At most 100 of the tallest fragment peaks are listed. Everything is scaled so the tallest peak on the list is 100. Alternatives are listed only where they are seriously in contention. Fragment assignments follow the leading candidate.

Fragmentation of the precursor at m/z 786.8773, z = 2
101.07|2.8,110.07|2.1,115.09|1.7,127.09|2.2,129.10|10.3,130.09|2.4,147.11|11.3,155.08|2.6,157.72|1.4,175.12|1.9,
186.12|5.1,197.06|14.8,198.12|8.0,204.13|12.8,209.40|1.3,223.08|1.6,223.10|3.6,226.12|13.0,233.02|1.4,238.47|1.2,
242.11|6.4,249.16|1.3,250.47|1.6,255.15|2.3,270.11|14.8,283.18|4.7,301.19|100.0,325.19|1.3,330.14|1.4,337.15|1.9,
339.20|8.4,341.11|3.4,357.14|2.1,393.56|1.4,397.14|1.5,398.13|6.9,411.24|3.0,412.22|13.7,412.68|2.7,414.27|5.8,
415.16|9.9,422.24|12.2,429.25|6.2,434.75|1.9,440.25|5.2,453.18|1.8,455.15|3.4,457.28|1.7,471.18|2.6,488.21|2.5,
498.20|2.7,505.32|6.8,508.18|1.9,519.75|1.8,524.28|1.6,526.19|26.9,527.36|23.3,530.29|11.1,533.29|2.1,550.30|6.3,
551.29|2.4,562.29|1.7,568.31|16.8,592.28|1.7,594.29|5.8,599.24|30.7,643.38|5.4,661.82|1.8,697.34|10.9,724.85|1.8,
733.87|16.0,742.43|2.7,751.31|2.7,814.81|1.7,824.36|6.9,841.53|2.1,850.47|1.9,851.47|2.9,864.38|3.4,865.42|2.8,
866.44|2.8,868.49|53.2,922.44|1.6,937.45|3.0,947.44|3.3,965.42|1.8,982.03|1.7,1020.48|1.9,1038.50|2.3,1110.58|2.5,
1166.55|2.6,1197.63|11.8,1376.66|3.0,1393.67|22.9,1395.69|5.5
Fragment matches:
imm Q: 101.07
y1-H2O+: 129.10
y1-NH3+: 130.09
y1+: 147.11
y2-H2O+: 186.12
y2+: 204.13
y3-H2O+: 283.18
y3+: 301.19
internal SGGQ: 330.14
internal PQL: 339.20
y4-H2O+: 411.24
y4-NH3+: 412.22
y4+: 429.25
y8++: 434.75
internal PQLT: 440.25
y5+: 530.29
internal PQLTQ: 568.31
y6+: 643.38
y8-H2O+: 850.47
y8-NH3+: 851.47
y8+: 868.49
y11+: 1110.58
y12+: 1197.63
Ranking: {"(+42.01)-M(+15.99)ADSGGQPQLTQPGK": "90%"}
Chemical formula: C64H105N19O25S
Theoretical neutral mass: 1571.7250 Da
Precursor error: +9.6 ppm
Matched intensity: 45%
Cleavages seen: 9 of 14
Organism: Homo sapiens
Measured neutral mass: 1571.740 Da
Order not fixed by the main ion series: M1-D3, G5-Q7, P8-Q9

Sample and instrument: Sample organism: Homo sapiens. Conditions of this sample: material: liver tissue; method: LC-MS/MS, Q Exactive HF. The digestion used trypsin. The fragmentation method was HCD.